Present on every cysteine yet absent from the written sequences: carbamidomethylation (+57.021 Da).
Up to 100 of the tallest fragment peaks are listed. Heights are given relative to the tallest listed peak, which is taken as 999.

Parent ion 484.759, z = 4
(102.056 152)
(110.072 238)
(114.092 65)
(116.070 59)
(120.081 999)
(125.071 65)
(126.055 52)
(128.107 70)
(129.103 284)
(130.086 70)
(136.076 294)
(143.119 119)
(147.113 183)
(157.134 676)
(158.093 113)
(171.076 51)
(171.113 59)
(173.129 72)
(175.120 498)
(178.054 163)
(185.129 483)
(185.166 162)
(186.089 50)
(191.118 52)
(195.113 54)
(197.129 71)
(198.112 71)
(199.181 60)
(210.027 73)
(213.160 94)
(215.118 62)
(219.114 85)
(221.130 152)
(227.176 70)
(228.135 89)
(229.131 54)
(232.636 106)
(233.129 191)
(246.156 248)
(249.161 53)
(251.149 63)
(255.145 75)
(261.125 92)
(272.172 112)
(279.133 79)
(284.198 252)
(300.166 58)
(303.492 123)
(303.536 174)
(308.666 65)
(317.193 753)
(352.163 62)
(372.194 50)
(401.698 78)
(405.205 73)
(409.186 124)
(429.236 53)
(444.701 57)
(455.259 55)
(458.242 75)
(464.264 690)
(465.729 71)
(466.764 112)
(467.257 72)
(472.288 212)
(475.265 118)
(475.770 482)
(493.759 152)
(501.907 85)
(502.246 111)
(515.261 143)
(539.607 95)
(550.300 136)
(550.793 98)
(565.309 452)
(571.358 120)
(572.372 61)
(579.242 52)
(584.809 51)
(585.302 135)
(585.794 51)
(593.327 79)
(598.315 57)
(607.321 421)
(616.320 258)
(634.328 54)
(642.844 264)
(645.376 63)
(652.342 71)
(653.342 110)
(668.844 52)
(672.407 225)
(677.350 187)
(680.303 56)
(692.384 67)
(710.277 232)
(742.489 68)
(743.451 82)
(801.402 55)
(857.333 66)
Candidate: ALVLHADHELNASTFAAR
How sure: 99%
Other contenders: none close
Theoretical neutral mass: 1934.9963 Da
Backbone bonds with an ion: 12 of 17
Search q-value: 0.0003
Source protein: Citrate synthase (citZ, A0ABT6TCM1)
Measured neutral mass: 1935.007 Da
Order not fixed by the main ion series: A1-L2, L4-H8
Assignments:
  102.06 E immonium
  110.07 H immonium
  120.08 F immonium
  157.13 a2
  158.09 y1-17
  175.12 y1
  185.13 b2
  185.17 internal-LV-28
  186.09 internal-NA
  191.12 internal-FA-28
  213.16 internal-LV
  219.11 internal-FA
  228.14 internal-LN
  229.13 y2-17
  232.64 y4(2+)
  246.16 y2
  251.15 internal-LH
  284.20 b3
  300.17 y3-17
  317.19 y3
  429.24 b8(2+)
  464.26 y4
  493.76 b9(2+)
  550.30 b10(2+)
  565.31 y5
  598.32 b11-18(2+)
  607.32 b11(2+)
  634.33 y6-18
  642.84 b12(2+)
  652.34 y6
  677.35 b13-18(2+)
  801.40 b15-18(2+)

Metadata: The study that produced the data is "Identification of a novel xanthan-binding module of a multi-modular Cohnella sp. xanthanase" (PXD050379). Taxonomy: Cohnella sp. Experimental condition: strain: 56 VKM B-36720; genome: JAZDQE000000000; material: culture supernatant (secretome); extract: in-gel tryptic digest. Proteins were proteolysed with trypsin. Mass spectrometer Q Exactive HF, fragmentation HCD.